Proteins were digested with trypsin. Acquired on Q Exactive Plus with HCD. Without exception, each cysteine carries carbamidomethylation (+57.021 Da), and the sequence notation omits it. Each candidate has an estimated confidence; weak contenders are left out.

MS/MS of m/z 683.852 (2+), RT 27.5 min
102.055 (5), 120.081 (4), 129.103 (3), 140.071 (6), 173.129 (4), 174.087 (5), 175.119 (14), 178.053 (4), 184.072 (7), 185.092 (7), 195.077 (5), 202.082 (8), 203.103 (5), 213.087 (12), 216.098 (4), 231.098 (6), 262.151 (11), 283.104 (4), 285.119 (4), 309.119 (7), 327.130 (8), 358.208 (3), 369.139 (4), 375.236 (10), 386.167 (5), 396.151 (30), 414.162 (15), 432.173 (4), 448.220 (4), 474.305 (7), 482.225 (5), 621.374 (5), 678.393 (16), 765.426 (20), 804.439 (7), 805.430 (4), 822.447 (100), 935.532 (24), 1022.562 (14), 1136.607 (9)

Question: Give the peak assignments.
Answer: 175.119 [y1 +R], 262.151 [y2 +S], 375.236 [y3 +I], 474.305 [y4 +V], 621.374 [y5 +F], 678.393 [y6 +G], 765.426 [y7 +S], 822.447 [y8 +G], 935.532 [y9 +L], 1022.562 [y10 +S], 1136.607 [y11 +N], 231.098 [b2 +ET], 432.173 [b4 +NS], 358.208 [y3-17], 804.439 [y8-18], 213.087 [b2-18], 327.130 [b3-18], 414.162 [b4-18], 102.055 [a1], 203.103 [a2], 174.087 [int. NS-28], 184.072 [int. NS-18], 202.082 [int. NS], 216.098 [int. TN], 120.081 [imm. F]

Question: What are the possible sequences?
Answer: {"ETNSLGSGFVISR": "99%"}

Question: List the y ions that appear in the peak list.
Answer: y1, y2, y3, y4, y5, y6, y7, y8, y9, y10 and y11.